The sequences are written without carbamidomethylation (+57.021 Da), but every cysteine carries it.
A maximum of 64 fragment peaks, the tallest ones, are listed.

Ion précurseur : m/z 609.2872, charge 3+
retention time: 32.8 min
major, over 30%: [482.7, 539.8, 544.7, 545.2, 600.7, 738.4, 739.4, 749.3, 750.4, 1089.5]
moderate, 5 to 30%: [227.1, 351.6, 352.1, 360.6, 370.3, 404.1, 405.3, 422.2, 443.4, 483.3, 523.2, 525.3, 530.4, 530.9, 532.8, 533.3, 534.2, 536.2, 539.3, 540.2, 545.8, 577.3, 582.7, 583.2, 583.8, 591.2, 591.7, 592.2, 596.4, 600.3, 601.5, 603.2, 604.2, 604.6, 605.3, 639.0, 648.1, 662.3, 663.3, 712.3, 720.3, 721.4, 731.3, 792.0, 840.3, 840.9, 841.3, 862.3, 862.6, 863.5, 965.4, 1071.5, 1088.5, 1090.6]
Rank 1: GGHAVTSQPELSEEEQK - almost certain, 99%
Molecular formula: C75H120N22O31 | Theoretical neutral mass: 1824.8490 Da | Mass error: -5.0 ppm | Share of listed intensity explained: 43% | Bond coverage: 9 of 16 | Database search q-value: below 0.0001 | Protein: DUF2470 domain-containing protein (AB1Y20_016352, A0AB34IDR1) | Residues: 65-81 | Neutral mass: 1824.840 Da
Fragment ions: 545.2 is y_9²⁺ | 738.4 is b_8 | 749.3 is y_6 | 539.8 is b_11²⁺ | 482.7 is b_10²⁺ | 533.3 is y_4 | 862.3 is y_7 | 662.3 is y_5 | 530.4 is b_11-H2O²⁺ | 1088.5 is y_9 | 720.3 is b_8-H2O | 712.3 is b_14²⁺ | 422.2 is b_5 | 721.4 is b_8-H2O M+1 | 582.7 is b_12²⁺ | 840.3 is b_16²⁺ | 1071.5 is y_9-NH3 | 534.2 is y_4 M+1 | 523.2 is b_6 | 360.6 is b_8-H2O²⁺ | 731.3 is y_6-H2O

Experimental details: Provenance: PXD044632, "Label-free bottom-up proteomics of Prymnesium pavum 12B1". Species sampled: Prymnesium parvum. Sample details: strain: 12B1; material: lyophilized cell pellet; extract: tryptic peptides (urea/SDS lysate). The digesting enzyme was trypsin. Spectra were acquired by CID fragmentation; the instrument was Orbitrap Fusion. Fragments were measured at unit resolution, so match them within 0.5 m/z.